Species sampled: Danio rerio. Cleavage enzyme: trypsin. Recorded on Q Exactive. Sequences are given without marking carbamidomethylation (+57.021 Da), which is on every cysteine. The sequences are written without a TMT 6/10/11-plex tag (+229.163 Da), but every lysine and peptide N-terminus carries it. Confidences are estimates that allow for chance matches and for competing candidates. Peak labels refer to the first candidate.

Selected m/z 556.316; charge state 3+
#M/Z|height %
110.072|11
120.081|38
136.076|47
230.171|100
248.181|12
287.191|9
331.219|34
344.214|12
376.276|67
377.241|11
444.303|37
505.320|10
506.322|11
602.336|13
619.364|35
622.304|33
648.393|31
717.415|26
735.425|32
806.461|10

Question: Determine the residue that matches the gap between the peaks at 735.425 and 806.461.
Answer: Gap 71.036: alanine (A), residue mass 71.037.

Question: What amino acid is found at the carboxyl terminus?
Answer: Lysine, symbol K.

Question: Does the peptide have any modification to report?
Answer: No, nothing to report.

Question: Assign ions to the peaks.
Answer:
  376.276 y(1) +K
  505.320 y(2) +E
  619.364 y(3) +N
  331.219 b(1) +T
  444.303 b(2) +I
  648.393 b(4) +FG
  735.425 b(5) +S
  806.461 b(6) +A
  602.336 y(3)-NH3
  717.415 b(5)-H2O
  120.081 immonium F
  230.171 whole tag

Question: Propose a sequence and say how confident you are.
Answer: TIFGSAEINEK (prob. 0.99)

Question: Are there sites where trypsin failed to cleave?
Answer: No site was missed.

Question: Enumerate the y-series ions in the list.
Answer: y1, y2 and y3.

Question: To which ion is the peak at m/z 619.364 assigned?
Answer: Ion y(3) is the peak at m/z 619.364: the last 3 residues (NEK), charge 1+.

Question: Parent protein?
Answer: Pentraxin family member (apcs, A0A8M1Q134), residues 219 to 229.